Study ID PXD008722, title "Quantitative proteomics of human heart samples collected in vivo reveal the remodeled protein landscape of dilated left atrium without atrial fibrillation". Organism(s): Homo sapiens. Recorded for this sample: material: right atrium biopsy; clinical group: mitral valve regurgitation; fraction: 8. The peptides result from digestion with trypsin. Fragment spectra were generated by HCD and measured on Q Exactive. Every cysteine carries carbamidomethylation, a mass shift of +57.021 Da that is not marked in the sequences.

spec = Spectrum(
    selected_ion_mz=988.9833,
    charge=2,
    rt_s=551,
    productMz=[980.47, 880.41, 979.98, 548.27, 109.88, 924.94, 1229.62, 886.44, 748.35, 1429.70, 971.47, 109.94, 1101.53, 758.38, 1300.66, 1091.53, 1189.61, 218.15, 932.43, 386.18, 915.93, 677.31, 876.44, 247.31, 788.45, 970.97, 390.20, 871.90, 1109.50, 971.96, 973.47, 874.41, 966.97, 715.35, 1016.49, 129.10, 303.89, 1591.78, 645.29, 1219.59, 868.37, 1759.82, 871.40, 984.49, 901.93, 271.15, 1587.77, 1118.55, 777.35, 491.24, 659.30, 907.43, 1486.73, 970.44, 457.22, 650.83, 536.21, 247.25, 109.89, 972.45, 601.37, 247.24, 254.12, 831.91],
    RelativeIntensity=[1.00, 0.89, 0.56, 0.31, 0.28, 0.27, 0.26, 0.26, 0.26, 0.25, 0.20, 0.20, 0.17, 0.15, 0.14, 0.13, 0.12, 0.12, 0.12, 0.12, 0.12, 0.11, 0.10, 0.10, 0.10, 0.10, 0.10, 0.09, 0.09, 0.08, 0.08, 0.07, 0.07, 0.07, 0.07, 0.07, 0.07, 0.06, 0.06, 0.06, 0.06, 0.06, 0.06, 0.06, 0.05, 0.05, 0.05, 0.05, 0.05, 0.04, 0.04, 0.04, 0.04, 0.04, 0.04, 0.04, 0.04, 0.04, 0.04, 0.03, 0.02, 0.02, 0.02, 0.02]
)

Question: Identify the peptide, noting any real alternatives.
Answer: NRDASTLQSQKAEGTGDAK
Assignment confidence: secure, 99%

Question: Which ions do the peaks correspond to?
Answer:
129.10 → y1-H2O
218.15 → y2
254.12 → b2-NH3
271.15 → b2
386.18 → b3
390.20 → y4
457.22 → b4
491.24 → y5
548.27 → y6
645.29 → b6
650.83 → b12^2
659.30 → y7-H2O
677.31 → y7
715.35 → b13^2
748.35 → y8
758.38 → b7
871.40 → b17-H2O^2
871.90 → b17-NH3^2
876.44 → y9
880.41 → b17^2
886.44 → b8
915.93 → b18^2
973.47 → b9
979.98 → p-H2O^2
980.47 → p-NH3^2
1091.53 → y11
1101.53 → b10
1219.59 → y12
1229.62 → b11
1300.66 → b12
1429.70 → b13
1486.73 → b14
1587.77 → b15
1591.78 → y16
1759.82 → b17

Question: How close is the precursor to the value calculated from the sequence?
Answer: Using the theoretical m/z of 988.9852, one obtains an error of -2.0 ppm.

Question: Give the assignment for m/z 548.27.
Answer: You are looking at y6 at m/z 548.27, which corresponds to the last 6 residues (GTGDAK), charge 1+.

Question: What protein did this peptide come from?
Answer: High mobility group nucleosome-binding domain-containing protein 4 (HMGN4, O00479), residues 72 to 90.